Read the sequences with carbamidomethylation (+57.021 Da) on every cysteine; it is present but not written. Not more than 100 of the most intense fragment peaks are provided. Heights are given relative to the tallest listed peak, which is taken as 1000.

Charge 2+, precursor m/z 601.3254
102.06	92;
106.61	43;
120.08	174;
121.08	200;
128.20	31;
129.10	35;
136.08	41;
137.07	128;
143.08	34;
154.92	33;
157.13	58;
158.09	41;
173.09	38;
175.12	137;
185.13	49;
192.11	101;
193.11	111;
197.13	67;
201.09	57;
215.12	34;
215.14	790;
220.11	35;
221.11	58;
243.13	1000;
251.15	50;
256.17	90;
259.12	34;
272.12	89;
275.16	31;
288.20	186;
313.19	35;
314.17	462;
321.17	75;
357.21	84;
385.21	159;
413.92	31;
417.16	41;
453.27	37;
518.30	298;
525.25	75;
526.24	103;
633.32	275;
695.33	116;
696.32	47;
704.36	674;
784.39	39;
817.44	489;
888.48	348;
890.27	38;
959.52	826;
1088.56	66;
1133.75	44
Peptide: LEAALADTEIR
Match confidence: near certain
Next best: none
Elemental formula: C51H88N14O19
Calculated mass: 1200.6350 Da
Error: +1.0 ppm
Bonds covered: 9 of 10
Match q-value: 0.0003
Source protein: Malonyl-CoA:ACP transacylase (MAT) domain-containing protein (LOC112273646, A0A7I4FCZ7)
Residues: 334-344
Organism: Physcomitrium patens
Observed mass: 1200.636 Da
Annotated peaks: 243.13 b2, 959.52 y9, 215.14 a2, 704.36 y6, 817.44 y7, 314.17 b3, 888.48 y8, 518.30 y4, 633.32 y5, 288.20 y2, 385.21 b4, 175.12 y1, 102.06 immonium E, 256.17 internal AAL, 272.12 internal EAA, 357.21 a4, 1088.56 y10, 157.13 internal AL-28, 201.09 internal EA, 185.13 internal AL, 158.09 y1-17, 417.16 internal ADTE, 173.09 internal EA-28, 143.08 internal AA

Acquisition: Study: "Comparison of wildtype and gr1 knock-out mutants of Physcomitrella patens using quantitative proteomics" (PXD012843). The material is from Physcomitrium patens. For digestion, trypsin was used. Acquisition details: instrument Q Exactive, fragmentation HCD.